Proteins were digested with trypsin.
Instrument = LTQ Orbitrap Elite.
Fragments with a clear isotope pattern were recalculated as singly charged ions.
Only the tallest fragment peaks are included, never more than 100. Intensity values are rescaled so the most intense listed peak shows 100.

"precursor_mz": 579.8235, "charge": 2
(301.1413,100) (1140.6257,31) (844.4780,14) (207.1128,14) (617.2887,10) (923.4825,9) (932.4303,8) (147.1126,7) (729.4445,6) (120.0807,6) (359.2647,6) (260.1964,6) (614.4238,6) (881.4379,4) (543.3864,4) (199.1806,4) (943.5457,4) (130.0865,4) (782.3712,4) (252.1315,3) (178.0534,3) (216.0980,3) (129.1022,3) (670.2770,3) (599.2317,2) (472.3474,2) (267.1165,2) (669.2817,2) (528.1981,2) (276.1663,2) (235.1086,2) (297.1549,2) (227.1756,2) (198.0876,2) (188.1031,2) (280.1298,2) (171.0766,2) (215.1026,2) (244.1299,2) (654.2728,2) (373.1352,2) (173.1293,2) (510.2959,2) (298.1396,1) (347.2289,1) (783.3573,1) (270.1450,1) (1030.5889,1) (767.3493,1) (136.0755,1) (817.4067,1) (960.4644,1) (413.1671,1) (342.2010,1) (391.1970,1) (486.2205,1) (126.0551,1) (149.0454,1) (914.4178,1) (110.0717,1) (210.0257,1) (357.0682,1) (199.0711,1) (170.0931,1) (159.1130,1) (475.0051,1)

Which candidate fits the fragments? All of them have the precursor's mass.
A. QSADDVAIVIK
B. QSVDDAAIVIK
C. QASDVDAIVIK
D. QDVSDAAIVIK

B

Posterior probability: 0.99
Annotation:
m/z 129.10: y1-H2O
m/z 130.09: y1-NH3
m/z 147.11: y1
m/z 188.10: a2
m/z 198.09: b2-H2O
m/z 199.07: b2-NH3
m/z 216.10: b2
m/z 260.20: y2
m/z 297.15: b3-H2O
m/z 298.14: b3-NH3
m/z 359.26: y3
m/z 373.14: int. DDAA
m/z 413.17: b4-NH3
m/z 472.35: y4
m/z 528.20: b5-NH3
m/z 543.39: y5
m/z 599.23: b6-NH3
m/z 614.42: y6
m/z 669.28: b7-H2O
m/z 729.44: y7
m/z 782.37: b8-H2O
m/z 783.36: b8-NH3
m/z 844.48: y8
m/z 881.44: b9-H2O
m/z 943.55: y9